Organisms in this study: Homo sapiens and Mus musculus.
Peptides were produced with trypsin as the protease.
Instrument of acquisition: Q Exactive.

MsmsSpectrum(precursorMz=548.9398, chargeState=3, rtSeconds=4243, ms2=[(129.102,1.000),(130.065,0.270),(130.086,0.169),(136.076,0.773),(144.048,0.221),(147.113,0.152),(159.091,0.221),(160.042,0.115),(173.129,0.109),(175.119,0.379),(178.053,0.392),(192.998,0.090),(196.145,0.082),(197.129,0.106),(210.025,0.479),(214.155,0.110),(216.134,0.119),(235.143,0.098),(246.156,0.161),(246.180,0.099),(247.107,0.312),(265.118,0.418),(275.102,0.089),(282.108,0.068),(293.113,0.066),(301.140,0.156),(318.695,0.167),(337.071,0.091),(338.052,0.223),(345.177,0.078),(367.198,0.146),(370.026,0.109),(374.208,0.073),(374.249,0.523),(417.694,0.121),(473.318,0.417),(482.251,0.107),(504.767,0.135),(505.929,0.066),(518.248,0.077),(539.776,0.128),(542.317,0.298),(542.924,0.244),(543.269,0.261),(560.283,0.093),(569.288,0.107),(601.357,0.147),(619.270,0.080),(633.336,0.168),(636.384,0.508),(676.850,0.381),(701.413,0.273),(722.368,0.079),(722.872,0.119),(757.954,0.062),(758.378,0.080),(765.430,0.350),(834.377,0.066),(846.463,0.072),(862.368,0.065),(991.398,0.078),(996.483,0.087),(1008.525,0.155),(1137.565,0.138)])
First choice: EYSKEGWEYVKAR (99%)
Modified residues: none | Formula: C75H109N19O23 | Monoisotopic mass: 1643.7944 Da | Bonds covered: 11 of 12 | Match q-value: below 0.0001 | Protein: MICOS complex subunit MIC13 (MICOS13, Q5XKP0)
Peaks accounted for:
- immonium Y, 136.08
- y3, 374.25
- y5, 636.38
- a2, 265.12
- y4, 473.32
- y11^2+, 676.85
- y1, 175.12
- y6, 765.43
- p-NH3^3+, 543.27
- immonium W, 159.09
- y10^2+, 633.34
- y5^2+, 318.70
- y2, 246.16
- y8, 1008.53
- y9, 1137.57
- y8^2+, 504.77
- SK internal, 216.13
- y9^2+, 569.29
- y9-H2O^2+, 560.28
- b2-H2O, 275.10
- y12^2+, 758.38
- b5-H2O, 619.27
- SKE internal, 345.18
- y6-H2O^2+, 374.21
- b2, 293.11
- b7-H2O, 862.37